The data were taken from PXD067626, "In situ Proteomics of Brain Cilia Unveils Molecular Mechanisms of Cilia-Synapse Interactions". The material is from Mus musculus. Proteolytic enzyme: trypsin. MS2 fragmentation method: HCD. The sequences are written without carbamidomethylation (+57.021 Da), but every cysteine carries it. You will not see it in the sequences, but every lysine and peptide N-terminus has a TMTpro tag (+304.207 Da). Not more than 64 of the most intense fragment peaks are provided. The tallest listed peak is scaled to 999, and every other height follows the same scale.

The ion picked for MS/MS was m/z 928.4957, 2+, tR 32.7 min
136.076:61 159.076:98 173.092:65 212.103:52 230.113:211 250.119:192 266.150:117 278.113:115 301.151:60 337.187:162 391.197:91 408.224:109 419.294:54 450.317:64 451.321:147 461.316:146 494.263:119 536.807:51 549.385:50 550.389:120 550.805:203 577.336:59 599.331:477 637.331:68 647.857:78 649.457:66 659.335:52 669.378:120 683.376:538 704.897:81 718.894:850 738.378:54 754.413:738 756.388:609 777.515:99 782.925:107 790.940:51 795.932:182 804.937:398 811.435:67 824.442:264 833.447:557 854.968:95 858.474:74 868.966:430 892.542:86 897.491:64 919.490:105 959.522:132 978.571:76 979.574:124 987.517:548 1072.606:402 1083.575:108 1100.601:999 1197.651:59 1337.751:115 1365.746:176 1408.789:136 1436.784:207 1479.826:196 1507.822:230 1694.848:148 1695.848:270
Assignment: RPGNEELPPAAATGAT - firm
Precursor mass error: +0.4 ppm
Explained intensity: 77%
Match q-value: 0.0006
Source protein: GTPase-activating protein and VPS9 domain-containing protein 1 (Gapvd1, Q6PAR5)
Taxon: Mus musculus
Cleavage: one end was not made by the enzyme
Order not fixed by the main ion series: P2-E5
Fragment annotation: b7 (1100.601) | b11^2 (718.894) | b12^2 (754.413) | y9 (756.388) | b14^2 (833.447) | b6 (987.517) | b10^2 (683.376) | b8^2 (599.331) | b15^2 (868.966) | a7 (1072.606) | b13^2 (804.937) | b14-H2O^2 (824.442) | b12 (1507.822) | y3-H2O (230.113) | b11 (1436.784) | a12 (1479.826) | b13-H2O^2 (795.932) | b10 (1365.746) | int. PPAA (337.187) | b1 (461.316) | a11 (1408.789) | a6 (959.522) | int. PPA (266.150) | a10 (1337.751) | int. PPAAA (408.224) | b7-NH3 (1083.575) | precursor-H2O^2 (919.490) | int. TG (159.076) | b9^2 (647.857) | b5 (858.474) | y2-H2O (173.092) | int. AATG (301.151) | b8 (1197.651) | y9-H2O (738.378) | y8 (659.335)